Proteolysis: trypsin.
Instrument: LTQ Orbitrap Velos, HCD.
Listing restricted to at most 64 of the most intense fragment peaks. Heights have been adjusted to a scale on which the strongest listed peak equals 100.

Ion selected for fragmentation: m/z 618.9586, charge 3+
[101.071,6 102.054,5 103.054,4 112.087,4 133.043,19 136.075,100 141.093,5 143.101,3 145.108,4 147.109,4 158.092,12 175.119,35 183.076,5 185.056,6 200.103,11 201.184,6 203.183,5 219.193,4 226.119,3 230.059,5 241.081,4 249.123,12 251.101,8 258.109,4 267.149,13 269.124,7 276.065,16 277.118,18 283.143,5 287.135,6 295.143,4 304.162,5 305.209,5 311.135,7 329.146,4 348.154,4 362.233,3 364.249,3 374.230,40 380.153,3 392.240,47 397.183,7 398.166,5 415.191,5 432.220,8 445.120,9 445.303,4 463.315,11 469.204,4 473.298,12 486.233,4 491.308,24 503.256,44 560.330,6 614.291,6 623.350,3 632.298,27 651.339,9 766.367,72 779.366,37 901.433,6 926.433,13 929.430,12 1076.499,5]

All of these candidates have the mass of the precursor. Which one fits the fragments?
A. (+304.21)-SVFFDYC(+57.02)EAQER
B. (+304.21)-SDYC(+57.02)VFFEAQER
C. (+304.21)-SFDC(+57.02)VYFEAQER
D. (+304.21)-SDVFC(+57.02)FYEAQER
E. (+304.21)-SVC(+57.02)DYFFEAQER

(+304.21)-SVC(+57.02)DYFFEAQER (E). Counting the matched b and y ions gives 7 for A, 10 for B, 8 for C, 6 for D and 13 for E.

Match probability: 0.99
Fragment assignments: 101.071: immonium Q, 102.054: immonium E, 112.087: immonium R-17, 133.043: immonium C(cam), 136.075: immonium Y, 158.092: y1-17, 175.119: y1, 200.103: AQ internal, 249.123: FE-28 internal, 258.109: QE internal, 267.149: FF-28 internal, 276.065: C(+57.02)D internal, 277.118: FE internal, 283.143: YF-28 internal, 287.135: y2-17, 295.143: FF internal, 304.162: y2, 305.209: whole tag, 311.135: YF internal, 329.146: EAQ internal, 348.154: FEA internal, 364.249: a1, 392.240: b1, 415.191: y3-17, 432.220: y3, 463.315: a2, 473.298: b2-18, 486.233: y4-17, 491.308: b2, 503.256: y4, 614.291: y5-18, 623.350: a3, 632.298: y5, 651.339: b3, 766.367: b4, 779.366: y6, 901.433: a5, 926.433: y7, 929.430: b5, 1076.499: b6